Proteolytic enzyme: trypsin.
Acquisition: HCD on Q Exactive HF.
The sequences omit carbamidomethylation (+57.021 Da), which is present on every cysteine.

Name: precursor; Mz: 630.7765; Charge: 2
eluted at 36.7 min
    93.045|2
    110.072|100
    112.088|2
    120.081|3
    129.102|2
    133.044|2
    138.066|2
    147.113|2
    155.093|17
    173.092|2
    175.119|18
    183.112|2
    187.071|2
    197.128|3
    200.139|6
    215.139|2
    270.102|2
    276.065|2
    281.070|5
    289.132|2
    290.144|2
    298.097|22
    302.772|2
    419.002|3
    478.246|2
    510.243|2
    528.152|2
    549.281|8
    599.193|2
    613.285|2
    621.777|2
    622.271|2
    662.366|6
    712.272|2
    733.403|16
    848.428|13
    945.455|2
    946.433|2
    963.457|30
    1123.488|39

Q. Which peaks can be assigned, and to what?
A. 110.072 (immonium H), 1123.488 (y10), 963.457 (y9), 298.097 (b2), 175.119 (y1), 733.403 (y7), 848.428 (y8), 549.281 (y5), 662.366 (y6), 289.132 (y2-NH3), 478.246 (y4), 945.455 (y9-H2O), 528.152 (b4), 112.088 (immonium R-NH3), 712.272 (b6), 173.092 (int AT), 621.777 (prec-H2O++), 270.102 (a2), 599.193 (b5), 133.044 (immonium C(cam)), 276.065 (int CD), 187.071 (int DA), 946.433 (y9-NH3)

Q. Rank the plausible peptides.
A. HCDDALATAMR
Probability: 0.99

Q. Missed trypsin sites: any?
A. No missed cleavages.

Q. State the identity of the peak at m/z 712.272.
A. The identity of the m/z 712.272 peak is b6: the first 6 residues (HCDDAL), charge 1+.